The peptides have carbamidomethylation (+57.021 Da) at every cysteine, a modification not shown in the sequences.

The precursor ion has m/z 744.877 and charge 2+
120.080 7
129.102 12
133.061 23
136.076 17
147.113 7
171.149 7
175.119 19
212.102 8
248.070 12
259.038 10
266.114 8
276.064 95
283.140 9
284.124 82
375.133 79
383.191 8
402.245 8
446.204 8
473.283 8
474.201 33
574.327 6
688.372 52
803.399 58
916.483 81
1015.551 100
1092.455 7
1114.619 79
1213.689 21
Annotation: y1 +R at 175.119 | y3 +LN at 402.245 | y4 +A at 473.283 | y5 +T at 574.327 | y6 +N at 688.372 | y7 +D at 803.399 | y8 +L at 916.483 | y9 +V at 1015.551 | y10 +V at 1114.619 | y11 +V at 1213.689 | b2 +DC at 276.064 | b3 +V at 375.133 | b4 +V at 474.201 | a2 at 248.070 | a4 at 446.204
Peptide: DCVVVLDNTALNR
ID confidence: secure
Intensity explained: 76% | Bond coverage: 10 of 12 | Neutral mass: 1487.739 Da

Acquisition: Biological source: Homo sapiens. Sample details: clinical group: histologically normal; time: adult; material: B cells; extract: basic reversed-phase peptide fractionation; method: basic reversed-phase fractionation, LTQ Orbitrap Elite; fraction: 05. Precursors were fragmented using HCD.